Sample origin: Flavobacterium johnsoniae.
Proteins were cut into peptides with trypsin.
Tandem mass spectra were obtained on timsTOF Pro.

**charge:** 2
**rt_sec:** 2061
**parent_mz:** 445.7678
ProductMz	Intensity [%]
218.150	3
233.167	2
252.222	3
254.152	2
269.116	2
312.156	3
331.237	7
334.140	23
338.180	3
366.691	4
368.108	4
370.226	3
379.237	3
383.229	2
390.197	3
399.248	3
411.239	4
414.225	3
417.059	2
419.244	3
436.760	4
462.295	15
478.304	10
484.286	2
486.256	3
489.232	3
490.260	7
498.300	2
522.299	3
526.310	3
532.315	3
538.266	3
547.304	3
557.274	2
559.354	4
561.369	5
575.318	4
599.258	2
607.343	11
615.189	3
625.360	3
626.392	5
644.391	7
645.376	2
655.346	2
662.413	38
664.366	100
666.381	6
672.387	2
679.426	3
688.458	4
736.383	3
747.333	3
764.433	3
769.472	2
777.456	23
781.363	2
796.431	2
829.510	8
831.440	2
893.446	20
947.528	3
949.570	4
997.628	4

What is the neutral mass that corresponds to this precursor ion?
889.521 Da, from (m/z − 1.00728) × 2.

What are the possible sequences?
1. LIGEFIAK - 0.99

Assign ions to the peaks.
y2 218.150
y3 331.237
int. GEF 334.140
prec-H2O 2+ 436.760
y4 478.304
y5 607.343
y6 664.366
y7 777.456

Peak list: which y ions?
y2, y3, y4, y5, y6 and y7.

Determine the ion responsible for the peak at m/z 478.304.
m/z 478.304 is identified as y4, representing the last 4 residues (FIAK), charge 1+.